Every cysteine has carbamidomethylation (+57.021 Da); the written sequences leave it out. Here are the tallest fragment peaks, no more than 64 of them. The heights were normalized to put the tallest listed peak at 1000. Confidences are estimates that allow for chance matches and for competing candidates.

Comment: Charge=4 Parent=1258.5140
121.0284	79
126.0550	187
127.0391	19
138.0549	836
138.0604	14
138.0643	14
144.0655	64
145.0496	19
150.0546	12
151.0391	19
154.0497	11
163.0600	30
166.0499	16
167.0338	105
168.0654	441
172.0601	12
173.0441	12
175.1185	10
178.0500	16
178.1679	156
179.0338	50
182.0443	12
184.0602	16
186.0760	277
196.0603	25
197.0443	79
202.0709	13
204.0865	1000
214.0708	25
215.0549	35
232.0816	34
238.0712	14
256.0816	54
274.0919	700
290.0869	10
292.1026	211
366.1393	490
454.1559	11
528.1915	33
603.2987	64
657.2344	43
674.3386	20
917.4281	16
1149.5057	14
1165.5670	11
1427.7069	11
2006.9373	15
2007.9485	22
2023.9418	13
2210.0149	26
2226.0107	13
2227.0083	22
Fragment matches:
603.2987 → y5
674.3386 → y6
917.4281 → y8
1149.5057 → y10
138.0549 → ox HexNAc fragment
144.0655 → ox HexNAc fragment
168.0654 → ox HexNAc-2H2O
186.0760 → ox HexNAc-H2O
204.0865 → ox HexNAc
274.0919 → ox NeuAc-H2O
292.1026 → ox NeuAc
366.1393 → ox HexHexNAc
528.1915 → ox Hex2HexNAc
657.2344 → ox HexHexNAcNeuAc
2006.9373 → Y0
2210.0149 → Y1
2007.9485 → Y0 iso1
Assignment: AVISMLNETMNEAPEETK, glycosylated (about 3024 Da of glycan, composition uncertain)
Match probability: 90%

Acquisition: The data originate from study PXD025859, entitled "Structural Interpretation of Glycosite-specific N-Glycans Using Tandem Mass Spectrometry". Sample conditions: organism: Mus musculus; material: brain; treatment: untreated; extract: C18 desalting, MAX then HILIC glycopeptide enrichment. Digestion enzyme: trypsin. Acquisition: HCD on Orbitrap Fusion Lumos.